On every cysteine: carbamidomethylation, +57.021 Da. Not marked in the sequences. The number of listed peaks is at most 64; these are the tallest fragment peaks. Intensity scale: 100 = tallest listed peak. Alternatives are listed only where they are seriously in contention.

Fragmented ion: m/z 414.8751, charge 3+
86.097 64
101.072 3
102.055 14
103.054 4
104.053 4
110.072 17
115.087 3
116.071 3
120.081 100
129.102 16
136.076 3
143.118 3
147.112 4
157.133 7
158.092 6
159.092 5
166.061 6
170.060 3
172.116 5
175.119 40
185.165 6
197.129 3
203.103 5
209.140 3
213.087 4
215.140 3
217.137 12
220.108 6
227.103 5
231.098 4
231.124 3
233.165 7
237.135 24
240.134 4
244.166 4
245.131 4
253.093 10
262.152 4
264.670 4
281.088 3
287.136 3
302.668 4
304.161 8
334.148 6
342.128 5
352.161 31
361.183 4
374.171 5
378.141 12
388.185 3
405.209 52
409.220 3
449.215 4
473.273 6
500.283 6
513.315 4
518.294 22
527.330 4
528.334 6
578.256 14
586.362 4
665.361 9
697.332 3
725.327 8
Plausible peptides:
#1 VHDPEFLTER [99%]
Mods: none | Formula: C55H83N15O18 | Explained intensity: 74% | Backbone bonds with an ion: 8 of 9 | Residues the ladder does not order: V1-H2
Explained peaks: imm L/I = 86.097, imm E = 102.055, imm H = 110.072, imm F = 120.081, y(1)-NH3 = 158.092, y(1) = 175.119, internal LT-H2O = 197.129, internal TE-CO = 203.103, a(2) = 209.140, internal DP = 213.087, internal LT = 215.140, internal PE = 227.103, internal TE = 231.098, b(2) = 237.135, internal HD = 253.093, y(2)-NH3 = 287.136, y(2) = 304.161, b(3)-H2O = 334.148, internal DPE = 342.128, b(3) = 352.161, internal PEF = 374.171, y(3)-NH3 = 388.185, y(3) = 405.209, b(4) = 449.215, y(4)-H2O = 500.283, y(4) = 518.294, b(5) = 578.256, y(5) = 665.361, a(6) = 697.332, b(6) = 725.327

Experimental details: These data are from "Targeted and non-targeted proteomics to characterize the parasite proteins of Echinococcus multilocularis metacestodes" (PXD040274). Organism(s): Echinococcus multilocularis. The sample: material: metacestode vesicle tissue; method: nanoLC C18, Q Exactive, data-dependent label-free. The sample was digested using trypsin. These are HCD spectra.